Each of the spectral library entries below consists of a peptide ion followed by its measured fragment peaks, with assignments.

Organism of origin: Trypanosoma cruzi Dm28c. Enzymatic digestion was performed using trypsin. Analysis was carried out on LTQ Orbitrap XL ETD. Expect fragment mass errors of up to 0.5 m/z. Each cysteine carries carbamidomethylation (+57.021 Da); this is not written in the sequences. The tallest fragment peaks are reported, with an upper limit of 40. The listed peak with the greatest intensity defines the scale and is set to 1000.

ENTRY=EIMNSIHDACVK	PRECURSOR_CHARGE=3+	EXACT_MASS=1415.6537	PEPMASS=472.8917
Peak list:
* 197.18 -> 110,
* 225.11 -> 57 [b2-H2O],
* 231.13 -> 72,
* 246.09 -> 121 [y2],
* 272.19 -> 60,
* 344.24 -> 62,
* 356.23 -> 212 [b3-H2O or y6-H2O++],
* 357.32 -> 54,
* 365.27 -> 260 [y6++],
* 386.52 -> 240,
* 392.36 -> 412 [y10+++],
* 401.32 -> 66,
* 421.81 -> 157 [y7++],
* 425.13 -> 54,
* 426.24 -> 58,
* 427.30 -> 83,
* 428.40 -> 85,
* 430.36 -> 56,
* 437.28 -> 70,
* 438.35 -> 52,
* 439.35 -> 50,
* 440.39 -> 51,
* 442.36 -> 69,
* 444.27 -> 97,
* 445.33 -> 174,
* 446.46 -> 53,
* 513.64 -> 553,
* 514.40 -> 161,
* 522.42 -> 1000 [y9++],
* 531.36 -> 69,
* 557.24 -> 48 [b5-H2O],
* 579.35 -> 407,
* 587.94 -> 604 [y10++],
* 592.40 -> 69 [y5],
* 593.42 -> 70,
* 600.38 -> 162,
* 601.43 -> 85,
* 672.43 -> 74,
* 713.45 -> 135,
* 714.47 -> 49
END
Match probability: 99%

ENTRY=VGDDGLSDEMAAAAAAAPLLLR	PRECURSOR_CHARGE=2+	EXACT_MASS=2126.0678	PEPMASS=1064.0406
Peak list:
* 571.47 -> 212,
* 611.32 -> 511 [y5],
* 612.41 -> 185 [y5 isotope],
* 657.53 -> 228,
* 674.35 -> 101,
* 682.50 -> 401 [y6],
* 683.50 -> 117 [y6 isotope],
* 753.46 -> 381 [y7],
* 754.42 -> 118 [y7 isotope],
* 824.48 -> 444 [y8],
* 825.61 -> 273 [y8 isotope],
* 895.52 -> 679 [y9],
* 896.58 -> 353 [y9 isotope],
* 901.35 -> 117,
* 966.50 -> 442 [y10],
* 967.49 -> 250 [y10 isotope],
* 973.41 -> 101,
* 1015.84 -> 122,
* 1019.40 -> 111 [b10],
* 1028.05 -> 124,
* 1037.61 -> 460 [y11],
* 1038.61 -> 163 [y11 isotope],
* 1108.74 -> 391 [y12],
* 1109.70 -> 201 [y12 isotope],
* 1144.40 -> 101,
* 1161.42 -> 104 [b12],
* 1215.55 -> 106,
* 1232.47 -> 113 [b13],
* 1233.59 -> 149,
* 1239.74 -> 158 [y13],
* 1240.87 -> 173,
* 1313.62 -> 500,
* 1314.58 -> 315,
* 1368.88 -> 111 [y14],
* 1516.68 -> 182 [b17],
* 1557.76 -> 1000,
* 1558.69 -> 542,
* 1570.80 -> 145 [y16],
* 1644.83 -> 281,
* 1645.86 -> 126
END
Match probability: 99%

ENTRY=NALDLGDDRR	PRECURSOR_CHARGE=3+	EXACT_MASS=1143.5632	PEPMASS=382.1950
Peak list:
* 141.03 -> 18,
* 158.08 -> 64,
* 166.06 -> 32 [y2++],
* 175.06 -> 13,
* 186.08 -> 70 [b2],
* 223.67 -> 188 [y3++],
* 237.11 -> 12,
* 254.13 -> 16,
* 265.12 -> 19,
* 281.19 -> 16,
* 282.16 -> 12,
* 299.18 -> 29 [b3],
* 304.27 -> 11,
* 309.73 -> 88 [y5++],
* 320.44 -> 12,
* 331.14 -> 22 [y2],
* 337.21 -> 22,
* 347.63 -> 62,
* 350.88 -> 46,
* 353.15 -> 33,
* 356.89 -> 59,
* 414.42 -> 16,
* 423.83 -> 364 [y7++],
* 424.68 -> 23,
* 451.17 -> 13,
* 471.34 -> 18,
* 480.42 -> 1000 [y8++],
* 481.19 -> 84,
* 507.86 -> 12,
* 515.89 -> 118 [y9++],
* 516.78 -> 15,
* 520.88 -> 162,
* 521.68 -> 15,
* 555.92 -> 15,
* 665.29 -> 25
END
Match probability: 99%